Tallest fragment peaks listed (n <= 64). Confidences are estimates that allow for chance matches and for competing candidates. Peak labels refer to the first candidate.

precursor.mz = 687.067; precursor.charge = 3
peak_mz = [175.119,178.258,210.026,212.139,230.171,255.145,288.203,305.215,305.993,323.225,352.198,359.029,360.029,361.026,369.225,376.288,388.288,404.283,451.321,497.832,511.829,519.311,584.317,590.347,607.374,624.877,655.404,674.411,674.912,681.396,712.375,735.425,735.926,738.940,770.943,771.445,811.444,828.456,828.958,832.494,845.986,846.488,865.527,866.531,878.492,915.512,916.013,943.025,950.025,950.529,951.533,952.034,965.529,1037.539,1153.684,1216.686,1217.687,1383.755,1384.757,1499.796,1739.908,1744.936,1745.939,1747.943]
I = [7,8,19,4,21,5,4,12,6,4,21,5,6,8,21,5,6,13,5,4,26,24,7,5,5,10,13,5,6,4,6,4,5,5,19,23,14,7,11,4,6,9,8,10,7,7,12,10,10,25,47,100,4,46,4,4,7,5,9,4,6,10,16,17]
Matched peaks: {"y(1)+": 175.119, "y(2)-NH3+": 255.145, "whole tag": 305.215, "y(3)-NH3+": 352.198, "y(3)+": 369.225, "a(1)+": 376.288, "b(1)+": 404.283, "b(4)++": 511.829, "b(2)+": 519.311, "y(5)+": 584.317, "b(3)+": 590.347, "b(6)++": 624.877, "b(7)++": 674.411, "b(7)++ iso1": 674.912, "precursor-NH3+++": 681.396, "y(6)+": 712.375, "y(10)++": 735.425, "y(10)++ iso1": 735.926, "y(11)++": 770.943, "y(11)++ iso1": 771.445, "y(7)+": 811.444, "y(12)++": 828.456, "y(12)++ iso1": 828.958, "b(10)++": 845.986, "b(10)++ iso1": 846.488, "y(9)+": 1037.539}
Peptide: [+304.2071]-VDAK[+304.2071]PEVQSQPPR (very strong, 99%)
Modifications: a TMTpro tag on the N-terminus and a TMTpro tag on K4
Chemical formula: C78[13C]14H153N21[15N]4O27
Theoretical neutral mass: 2058.1719 Da
Matched intensity: 42%
Observed mass: 2058.179 Da
Residues whose order the peaks leave open: P5-E6, S9-Q10

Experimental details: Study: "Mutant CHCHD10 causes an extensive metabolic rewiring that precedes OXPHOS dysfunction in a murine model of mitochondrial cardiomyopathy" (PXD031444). This one is from Mus musculus. Experimental condition: material: heart. The digest was prepared with trypsin. The mass spectrometer used was Orbitrap Fusion Lumos, with HCD as the fragmentation method.